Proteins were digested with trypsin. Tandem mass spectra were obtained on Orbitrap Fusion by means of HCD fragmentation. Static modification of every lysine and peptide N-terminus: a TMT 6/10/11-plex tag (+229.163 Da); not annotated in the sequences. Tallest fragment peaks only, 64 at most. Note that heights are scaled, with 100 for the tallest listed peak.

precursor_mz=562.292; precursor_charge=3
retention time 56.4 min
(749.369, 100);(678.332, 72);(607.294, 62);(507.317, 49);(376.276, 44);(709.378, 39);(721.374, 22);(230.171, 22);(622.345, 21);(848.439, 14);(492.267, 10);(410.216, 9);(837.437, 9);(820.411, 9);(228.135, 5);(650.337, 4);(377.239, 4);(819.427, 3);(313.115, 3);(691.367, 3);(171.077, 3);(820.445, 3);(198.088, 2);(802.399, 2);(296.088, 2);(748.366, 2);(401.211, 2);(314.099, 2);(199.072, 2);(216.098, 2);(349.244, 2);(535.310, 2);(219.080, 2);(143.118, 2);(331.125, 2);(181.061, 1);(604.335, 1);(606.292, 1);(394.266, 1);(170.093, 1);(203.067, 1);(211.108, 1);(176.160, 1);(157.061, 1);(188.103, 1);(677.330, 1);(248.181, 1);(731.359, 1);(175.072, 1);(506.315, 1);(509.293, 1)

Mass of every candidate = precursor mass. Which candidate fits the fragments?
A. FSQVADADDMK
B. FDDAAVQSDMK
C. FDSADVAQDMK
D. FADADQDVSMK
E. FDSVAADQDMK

Which one? B, FDDAAVQSDMK. Matched b and y ion counts: 4 for A, 11 for B, 6 for C, 4 for D and 6 for E.

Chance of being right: 99%
Ion assignments:
- internal SD-CO, 175.07
- internal QS-CO, 188.10
- internal QS-H2O, 198.09
- internal SD, 203.07
- internal QS, 216.10
- internal VQ, 228.14
- whole tag, 230.17
- internal QSD-H2O, 313.12
- internal QSD, 331.13
- a1, 349.24
- y1, 376.28
- b1, 377.24
- y5-H2O 2+, 410.22
- b2, 492.27
- y2, 507.32
- y3-H2O, 604.34
- b3, 607.29
- y3, 622.35
- a4, 650.34
- b4, 678.33
- y4-H2O, 691.37
- y4, 709.38
- a5, 721.37
- b5-H2O, 731.36
- b5, 749.37
- y5-H2O, 819.43
- y5-NH3, 820.41
- a6, 820.45
- y5, 837.44
- b6, 848.44